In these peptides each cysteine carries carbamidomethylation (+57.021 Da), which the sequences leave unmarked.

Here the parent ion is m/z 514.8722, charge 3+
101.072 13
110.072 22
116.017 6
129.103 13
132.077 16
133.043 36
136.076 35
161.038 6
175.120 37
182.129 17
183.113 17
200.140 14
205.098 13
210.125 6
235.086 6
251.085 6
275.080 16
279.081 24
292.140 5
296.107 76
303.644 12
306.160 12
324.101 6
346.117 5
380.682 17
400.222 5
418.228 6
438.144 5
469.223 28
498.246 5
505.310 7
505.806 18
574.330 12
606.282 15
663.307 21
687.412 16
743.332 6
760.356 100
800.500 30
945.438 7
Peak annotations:
175.120	y1
306.160	y2
469.223	y3
606.282	y4
303.644	y4++
663.307	y5
760.356	y6
380.682	y6++
945.438	y8
324.101	b2
438.144	b3
743.332	y6-NH3
133.043	a1
296.107	a2
275.080	internal NC
292.140	internal PGH
346.117	internal CGQ
101.072	Imm-Q
110.072	Imm-H
136.076	Imm-Y
Ranked matches: {"CYNCGQPGHYMR": "confident"}
Theoretical neutral mass: 1541.5962 Da
Matched intensity: 66%
Backbone bonds with an ion: 9 of 11
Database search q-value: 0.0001
From protein: Zinc knuckle domain-containing protein (NCU05800, V5ILT0)
Position in protein: 80-91
Organism: Neurospora crassa
Neutral mass: 1541.595 Da

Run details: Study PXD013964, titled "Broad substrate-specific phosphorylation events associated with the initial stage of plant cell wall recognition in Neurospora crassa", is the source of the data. The sample originates from Neurospora crassa. The sample: strain: FGSC 2489; genotype: wild type; medium: Vogel's salts, pre-grown on 2% sucrose; treatment: D-xylose; dose: 2 mM; time: 2 minute. The peptides come from proteins digested with trypsin. The mass spectrometer was Q Exactive.